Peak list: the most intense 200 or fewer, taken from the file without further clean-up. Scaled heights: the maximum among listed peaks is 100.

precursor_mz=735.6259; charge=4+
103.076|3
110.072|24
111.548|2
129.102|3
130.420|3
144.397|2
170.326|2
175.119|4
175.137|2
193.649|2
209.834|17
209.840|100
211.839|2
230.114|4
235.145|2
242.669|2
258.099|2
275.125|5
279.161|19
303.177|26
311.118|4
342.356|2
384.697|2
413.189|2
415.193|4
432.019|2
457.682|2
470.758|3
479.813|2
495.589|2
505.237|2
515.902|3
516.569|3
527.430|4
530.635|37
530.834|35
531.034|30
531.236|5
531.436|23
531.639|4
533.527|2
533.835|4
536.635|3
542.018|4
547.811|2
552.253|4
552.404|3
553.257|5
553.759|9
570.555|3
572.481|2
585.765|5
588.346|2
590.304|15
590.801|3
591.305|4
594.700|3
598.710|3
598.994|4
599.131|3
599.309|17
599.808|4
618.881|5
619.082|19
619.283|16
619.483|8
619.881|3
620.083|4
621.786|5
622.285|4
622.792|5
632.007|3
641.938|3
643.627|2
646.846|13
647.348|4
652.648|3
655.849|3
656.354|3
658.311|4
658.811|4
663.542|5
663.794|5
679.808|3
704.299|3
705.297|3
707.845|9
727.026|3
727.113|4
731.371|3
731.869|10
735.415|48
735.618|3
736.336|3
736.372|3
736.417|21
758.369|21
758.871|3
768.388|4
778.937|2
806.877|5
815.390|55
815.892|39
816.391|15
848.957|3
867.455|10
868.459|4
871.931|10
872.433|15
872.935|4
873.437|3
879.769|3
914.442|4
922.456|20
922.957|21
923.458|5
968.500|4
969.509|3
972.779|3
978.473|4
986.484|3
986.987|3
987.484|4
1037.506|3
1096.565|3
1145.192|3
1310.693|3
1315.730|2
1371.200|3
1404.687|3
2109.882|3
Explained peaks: 175.119 (y1) | 303.177 (y2) | 505.237 (y4) | 658.311 (y11^2) | 707.845 (y12^2) | 758.369 (y13^2) | 815.390 (y14^2) | 871.931 (y15^2) | 922.456 (y16^2) | 986.484 (y17^2) | 768.388 (b7) | 384.697 (b7^2) | 867.455 (b8) | 968.500 (b9) | 1096.565 (b10) | 599.309 (b11^2) | 1310.693 (b12) | 655.849 (b12^2) | 879.769 (b24^3) | 806.877 (y14-NH3^2) | 590.304 (b11-H2O^2) | 646.846 (b12-H2O^2) | 735.618 (precursor^4) | 110.072 (H immonium) | 590.801 (b11-H2O^2 isotope) | 591.305 (b11-H2O^2 2nd isotope) | 599.808 (b11^2 isotope) | 647.348 (b12-H2O^2 isotope) | 656.354 (b12^2 isotope) | 658.811 (y11^2 isotope) | 758.871 (y13^2 isotope) | 815.892 (y14^2 isotope) | 816.391 (y14^2 2nd isotope) | 868.459 (b8 isotope) | 872.433 (y15^2 isotope) | 872.935 (y15^2 2nd isotope) | 873.437 (y15^2 3rd isotope) | 922.957 (y16^2 isotope) | 923.458 (y16^2 2nd isotope) | 969.509 (b9 isotope) | 986.987 (y17^2 isotope) | 987.484 (y17^2 2nd isotope)
First choice: KPKPDSDVTQTINTVAYHARPDSDQR [90%]
PTMs: none; Molecular formula: C124H199N39O44; Theoretical neutral mass: 2938.4533 Da; Precursor error: +7.2 ppm; Explained intensity: 39%; Backbone bonds with an ion: 12 of 25; Order taken from the database: K1-D7, A16-D22, S23-D24

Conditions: The biological source of the sample is Homo sapiens. The proteins underwent trypsin digestion. These are HCD spectra.